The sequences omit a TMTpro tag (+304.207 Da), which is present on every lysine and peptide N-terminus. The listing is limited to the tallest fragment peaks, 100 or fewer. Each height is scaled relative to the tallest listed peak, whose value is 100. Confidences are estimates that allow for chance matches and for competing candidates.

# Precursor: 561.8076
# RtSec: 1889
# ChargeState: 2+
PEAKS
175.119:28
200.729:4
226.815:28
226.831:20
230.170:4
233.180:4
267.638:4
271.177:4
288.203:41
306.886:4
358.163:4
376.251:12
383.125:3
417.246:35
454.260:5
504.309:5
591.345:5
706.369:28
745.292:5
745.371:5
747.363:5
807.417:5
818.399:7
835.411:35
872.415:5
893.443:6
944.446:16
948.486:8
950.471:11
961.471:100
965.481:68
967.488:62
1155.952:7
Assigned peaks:
ion	m/z
y1	175.12
y2	288.20
y3	417.25
y6	747.36
b1	376.25
b2	504.31
b3	591.35
b4	706.37
b5	835.41
b6	948.49
y2-NH3	271.18
a5	807.42
int. DEL	358.16
Best hit: AQSDELR (prob. 99%)
Mods: only the fixed ones
Chemical formula: C40[13C]7H80N12[15N]2O17
Precursor mass error: +0.4 ppm
Backbone bonds with an ion: 6 of 6
Protein match: Lipoprotein (Bd1443, Q6MN20)
Order taken from the database: none

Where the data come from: Derived from Bdellovibrio bacteriovorus HD100. Sample conditions: strain: HD100 and K-12 MG1655; material: cell pellet; genotype: wild type; medium: Ca/HEPES buffer. The sample was digested using trypsin. The instrument was Orbitrap Fusion Lumos.